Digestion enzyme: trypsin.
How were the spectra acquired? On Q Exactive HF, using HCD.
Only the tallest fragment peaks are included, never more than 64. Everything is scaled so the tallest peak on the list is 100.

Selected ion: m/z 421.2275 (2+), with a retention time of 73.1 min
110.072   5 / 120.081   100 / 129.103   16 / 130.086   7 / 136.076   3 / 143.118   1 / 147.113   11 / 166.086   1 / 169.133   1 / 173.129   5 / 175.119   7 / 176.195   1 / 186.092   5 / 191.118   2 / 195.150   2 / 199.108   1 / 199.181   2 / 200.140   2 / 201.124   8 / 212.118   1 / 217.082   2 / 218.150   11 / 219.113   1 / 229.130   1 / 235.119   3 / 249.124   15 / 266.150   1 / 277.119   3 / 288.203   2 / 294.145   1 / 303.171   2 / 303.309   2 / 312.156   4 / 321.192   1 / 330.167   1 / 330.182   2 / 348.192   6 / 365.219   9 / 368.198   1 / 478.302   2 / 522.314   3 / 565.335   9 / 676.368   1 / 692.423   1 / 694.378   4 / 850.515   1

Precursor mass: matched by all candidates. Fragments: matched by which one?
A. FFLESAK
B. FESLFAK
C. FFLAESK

Choice B, FESLFAK. b and y ions with a match: 3 for A, 7 for B and 2 for C.

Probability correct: 99%
Marked peaks: 120.081 is immonium F; 129.103 is y1-H2O; 130.086 is y1-NH3; 147.113 is y1; 191.118 is internal FA-CO; 200.140 is y2-H2O; 201.124 is y2-NH3; 217.082 is internal ES; 218.150 is y2; 219.113 is internal FA; 249.124 is a2; 277.119 is b2; 312.156 is internal ESL-H2O; 330.167 is internal ESL; 348.192 is y3-NH3; 365.219 is y3; 478.302 is y4; 565.335 is y5; 676.368 is y6-H2O; 694.378 is y6